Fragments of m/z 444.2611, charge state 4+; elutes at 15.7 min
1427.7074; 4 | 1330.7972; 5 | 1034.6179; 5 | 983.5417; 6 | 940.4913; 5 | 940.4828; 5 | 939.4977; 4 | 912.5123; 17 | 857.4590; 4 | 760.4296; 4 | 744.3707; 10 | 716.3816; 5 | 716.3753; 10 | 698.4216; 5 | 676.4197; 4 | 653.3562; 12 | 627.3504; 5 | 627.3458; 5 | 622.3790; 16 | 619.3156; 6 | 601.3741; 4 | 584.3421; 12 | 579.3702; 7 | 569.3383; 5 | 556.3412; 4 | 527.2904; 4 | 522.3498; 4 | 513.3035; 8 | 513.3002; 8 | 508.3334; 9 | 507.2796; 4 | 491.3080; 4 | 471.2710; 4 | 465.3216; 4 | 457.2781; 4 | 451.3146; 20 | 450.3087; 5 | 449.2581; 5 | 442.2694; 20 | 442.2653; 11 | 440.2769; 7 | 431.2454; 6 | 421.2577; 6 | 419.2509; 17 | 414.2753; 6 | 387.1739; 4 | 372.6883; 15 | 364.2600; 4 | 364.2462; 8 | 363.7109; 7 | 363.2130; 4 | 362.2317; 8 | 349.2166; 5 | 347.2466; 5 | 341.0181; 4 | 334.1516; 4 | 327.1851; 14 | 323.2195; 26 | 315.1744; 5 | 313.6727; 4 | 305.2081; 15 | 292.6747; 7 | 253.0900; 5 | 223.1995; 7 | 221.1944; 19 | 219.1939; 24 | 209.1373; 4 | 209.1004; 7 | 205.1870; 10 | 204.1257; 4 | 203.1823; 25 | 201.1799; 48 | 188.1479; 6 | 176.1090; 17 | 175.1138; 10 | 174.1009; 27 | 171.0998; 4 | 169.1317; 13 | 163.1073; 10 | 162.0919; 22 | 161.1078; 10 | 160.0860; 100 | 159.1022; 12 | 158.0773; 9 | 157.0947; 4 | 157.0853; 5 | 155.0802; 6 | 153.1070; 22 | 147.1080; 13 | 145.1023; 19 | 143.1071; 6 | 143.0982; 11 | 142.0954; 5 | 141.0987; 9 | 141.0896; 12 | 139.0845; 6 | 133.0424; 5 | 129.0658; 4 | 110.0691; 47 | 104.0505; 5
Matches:
* [+304.2054]-HAAC[+57.0215]PVLVGNK[+304.2054] | 98%
PTMs: an iTRAQ 8-plex tag on the N-terminus, carbamidomethylation on C4 and an iTRAQ 8-plex tag on K11
Intensity explained: 21%
Cleavages seen: 8 of 10
Protein: Prolyl 4-hydroxylase subunit alpha-1 (P4ha1, Q60715)
Neutral mass: 1773.015 Da
Ions assigned: 110.0691: imm. H; 133.0424: imm. C(cam); 292.6747: b3^2+; 305.2081: cleaved tag; 372.6883: b4^2+; 414.2753: a1; 442.2694: b1; 451.3146: y1; 513.3035: b2; 527.2904: b7^2+; 556.3412: a3; 584.3421: b3; 622.3790: y3; 653.3562: b10-18^2+; 716.3753: a4; 744.3707: b4; 940.4913: b6

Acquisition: The biological source of the sample is Mus musculus. Conditions of this sample: material: cultured fibroblast cells; time: 24 h treatment; medium: DMEM with 10% fetal bovine serum; mixed in run: normal NIH-3T3 and Ras-transformed NIH-3T3 cells treated with vehicle (DMSO), geldanamycin, PU-H71 or pochoxime A. Protein digestion was performed with trypsin. Tandem mass spectra were obtained on TripleTOF 5600.